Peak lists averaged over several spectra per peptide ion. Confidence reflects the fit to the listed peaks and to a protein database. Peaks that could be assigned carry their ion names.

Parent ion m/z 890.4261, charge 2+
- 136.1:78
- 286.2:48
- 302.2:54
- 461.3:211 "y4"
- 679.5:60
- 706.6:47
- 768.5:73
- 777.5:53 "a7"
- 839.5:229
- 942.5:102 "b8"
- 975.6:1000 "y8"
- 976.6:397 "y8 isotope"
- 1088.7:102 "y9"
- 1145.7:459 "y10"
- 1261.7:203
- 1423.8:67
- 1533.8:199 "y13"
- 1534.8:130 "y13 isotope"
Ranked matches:
1. FVSWDGIHFTEATNR	90%
Formula: C81H114N22O24
Cleavages seen: 6 of 14
Order not fixed by the main ion series: F1-V2, S3-D5, F9-E11, A12-R15

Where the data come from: The analysed material came from Zea mays. Fragmentation technique: HCD. The fragment scans are low resolution (about ±0.5 m/z).